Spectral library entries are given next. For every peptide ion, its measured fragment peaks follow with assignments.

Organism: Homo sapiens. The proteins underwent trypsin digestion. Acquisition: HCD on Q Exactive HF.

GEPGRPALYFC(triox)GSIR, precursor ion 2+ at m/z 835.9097
-----
- 120.082|7 "immonium F"
- 129.103|8
- 136.076|11 "immonium Y"
- 143.119|11
- 147.113|8
- 175.120|100 "y1"
- 200.104|11
- 216.099|5
- 249.161|5
- 288.204|42 "y2"
- 294.183|13
- 311.184|21 "PGR internal"
- 313.188|6
- 351.205|26
- 375.237|39 "y3"
- 379.199|42
- 414.246|5 "y4-H2O"
- 432.259|79 "y4"
- 457.248|13
- 479.269|5
- 497.250|27 "b5"
- 514.271|6
- 542.265|14
- 583.251|13 "y5"
- 592.362|9 "PGRPAL internal"
- 665.343|11 "b7"
- 701.883|4
- 730.327|8 "y6"
- 734.363|5 "y13-NH3++"
- 742.879|31 "y13++"
- 743.372|29
- 743.854|13
- 750.419|10
- 755.418|9
- 778.420|23 "b8"
- 794.927|10
- 795.418|11
- 814.401|4
- 818.410|6
- 827.430|5
- 876.417|4
- 878.408|5
- 893.380|8 "y7"
- 894.398|5
- 902.496|8
- 903.481|4
- 913.489|6 "a9"
- 941.482|17 "b9"
- 942.467|9
- 945.519|6
- 971.503|4
- 1006.473|5 "y8"
- 1060.573|10
- 1061.560|4
- 1072.516|7
- 1088.549|13 "b10"
- 1131.599|21
- 1132.584|13
- 1157.572|9
- 1174.588|12
- 1175.556|10
- 1176.577|5
- 1394.593|5
- 1414.687|8
-----
How sure: fairly confident